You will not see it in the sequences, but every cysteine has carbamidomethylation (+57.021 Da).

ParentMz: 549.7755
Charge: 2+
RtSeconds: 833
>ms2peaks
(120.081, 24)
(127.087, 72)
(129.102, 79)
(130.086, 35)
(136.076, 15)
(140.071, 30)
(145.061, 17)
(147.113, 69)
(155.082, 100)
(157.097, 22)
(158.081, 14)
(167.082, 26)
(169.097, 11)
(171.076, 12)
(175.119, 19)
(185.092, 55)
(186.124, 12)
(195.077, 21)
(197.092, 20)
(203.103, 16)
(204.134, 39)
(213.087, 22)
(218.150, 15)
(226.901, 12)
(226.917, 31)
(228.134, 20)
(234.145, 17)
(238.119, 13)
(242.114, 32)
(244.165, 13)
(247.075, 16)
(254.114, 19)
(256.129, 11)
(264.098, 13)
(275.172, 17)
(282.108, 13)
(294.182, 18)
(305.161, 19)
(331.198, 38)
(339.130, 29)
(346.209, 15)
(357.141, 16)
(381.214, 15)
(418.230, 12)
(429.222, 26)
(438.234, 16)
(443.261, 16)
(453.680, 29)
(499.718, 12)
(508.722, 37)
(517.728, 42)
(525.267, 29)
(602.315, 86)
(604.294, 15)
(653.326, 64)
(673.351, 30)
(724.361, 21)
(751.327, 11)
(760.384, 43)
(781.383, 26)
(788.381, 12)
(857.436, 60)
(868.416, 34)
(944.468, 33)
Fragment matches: {"147.113": "y1 +K", "234.145": "y2 +S", "331.198": "y3 +P", "418.230": "y4 +S", "602.315": "y6 +PS", "673.351": "y7 +A", "760.384": "y8 +S", "857.436": "y9 +P", "429.222": "y9^2", "944.468": "y10 +S", "155.082": "b2 +GP", "242.114": "b3 +S", "129.102": "y1-18", "130.086": "y1-17", "127.087": "a2", "238.119": "int PSA-18", "256.129": "int PSA"}
First choice: GPSPSAPSSPSK
Probability correct: 0.99
Mods: none; Elemental formula: C46H75N13O18; Theoretical neutral mass: 1097.5353 Da; Share of listed intensity explained: 43%; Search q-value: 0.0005

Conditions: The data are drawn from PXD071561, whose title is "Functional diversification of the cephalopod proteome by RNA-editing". The sample is from Doryteuthis pealeii. Enzyme: trypsin. Precursors were fragmented using HCD; instrument: Orbitrap Exploris 480.